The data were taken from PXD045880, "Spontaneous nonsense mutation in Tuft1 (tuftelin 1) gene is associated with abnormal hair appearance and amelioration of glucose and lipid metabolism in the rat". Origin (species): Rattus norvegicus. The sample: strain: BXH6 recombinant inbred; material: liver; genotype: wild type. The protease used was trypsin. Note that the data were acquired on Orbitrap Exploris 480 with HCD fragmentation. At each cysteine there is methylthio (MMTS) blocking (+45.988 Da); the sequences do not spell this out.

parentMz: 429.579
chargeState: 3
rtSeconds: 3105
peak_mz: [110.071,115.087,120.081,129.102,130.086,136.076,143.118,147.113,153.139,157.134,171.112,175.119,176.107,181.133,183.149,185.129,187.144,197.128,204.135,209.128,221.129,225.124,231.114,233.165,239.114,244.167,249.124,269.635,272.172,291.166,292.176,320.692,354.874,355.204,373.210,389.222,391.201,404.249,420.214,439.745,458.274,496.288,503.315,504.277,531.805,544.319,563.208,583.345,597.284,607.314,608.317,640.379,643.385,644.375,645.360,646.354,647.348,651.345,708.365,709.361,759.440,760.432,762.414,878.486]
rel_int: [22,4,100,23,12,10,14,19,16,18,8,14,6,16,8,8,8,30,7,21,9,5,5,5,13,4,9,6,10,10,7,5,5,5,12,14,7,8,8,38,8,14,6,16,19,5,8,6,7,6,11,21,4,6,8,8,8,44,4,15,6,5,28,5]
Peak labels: 147.113 [y1], 204.135 [y2], 291.166 [y3], 404.249 [y4], 503.315 [y5], 640.379 [y6], 320.692 [y6++], 389.222 [y7++], 878.486 [y8], 439.745 [y8++], 496.288 [y9++], 531.805 [y10++], 354.874 [y10+++], 225.124 [b2], 647.348 [b6], 129.102 [y1-H2O], 130.086 [y1-NH3], 197.128 [a2], 110.071 [immonium H]
Interpretation: [-17.0265]-QLAITHHVLSGK
How sure: 99%
Other possibilities: none in contention
Modifications: cyclisation to pyroglutamate on the N-terminus
Share of listed intensity explained: 33%
Bond coverage: 10 of 11
Order not shown by the fragments: Q1-L2